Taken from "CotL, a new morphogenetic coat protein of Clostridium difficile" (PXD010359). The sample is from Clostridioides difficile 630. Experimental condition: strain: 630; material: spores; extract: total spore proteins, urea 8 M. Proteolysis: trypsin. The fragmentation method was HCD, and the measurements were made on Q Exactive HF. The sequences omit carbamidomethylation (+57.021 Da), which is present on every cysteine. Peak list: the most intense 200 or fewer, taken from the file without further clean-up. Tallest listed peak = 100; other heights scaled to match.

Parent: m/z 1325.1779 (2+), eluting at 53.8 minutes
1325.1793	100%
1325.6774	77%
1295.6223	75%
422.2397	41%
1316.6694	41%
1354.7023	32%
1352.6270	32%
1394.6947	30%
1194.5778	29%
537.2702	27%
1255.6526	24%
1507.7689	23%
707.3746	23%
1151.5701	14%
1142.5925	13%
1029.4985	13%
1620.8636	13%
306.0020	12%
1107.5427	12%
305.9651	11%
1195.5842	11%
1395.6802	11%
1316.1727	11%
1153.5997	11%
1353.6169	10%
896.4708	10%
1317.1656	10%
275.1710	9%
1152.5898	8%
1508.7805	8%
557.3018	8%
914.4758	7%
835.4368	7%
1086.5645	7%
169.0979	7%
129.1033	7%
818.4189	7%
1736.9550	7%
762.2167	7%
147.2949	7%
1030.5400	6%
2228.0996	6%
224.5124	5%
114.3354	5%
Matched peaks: 1325.1793 p^2; 1325.6774 p^2 iso1; 1295.6223 y13; 422.2397 y4; 1316.6694 p-NH3^2; 1394.6947 y14; 1194.5778 y12; 537.2702 y5; 1255.6526 b11; 1507.7689 y15; 707.3746 y7; 1142.5925 b10; 1029.4985 b9; 1620.8636 y16; 1107.5427 y11; 1195.5842 y12 iso1; 1316.1727 p-H2O^2; 1153.5997 y22^2; 896.4708 b8-H2O; 1317.1656 p-NH3^2 iso1; 275.1710 y3; 1508.7805 y15 iso1; 557.3018 b5; 914.4758 b8; 835.4368 y8; 129.1033 y1-H2O; 818.4189 y8-NH3; 2228.0996 b21
Match: NKTNVNKDDILVTSGSQQGLDFAGK
Est. probability: 99%
Chemical formula: C112H185N33O41
Calculated mass: 2648.3406 Da
Share of listed intensity explained: 78%
Bond coverage: 14 of 24
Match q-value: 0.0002
From protein: Aminotransferase (CD630_36640, Q181R8)
Position in protein: 86-110
Species: Clostridioides difficile
Stretches of unproven order: N1-T3, N4-V5, N6-D8, G15-Q17, G19-L20, A23-K25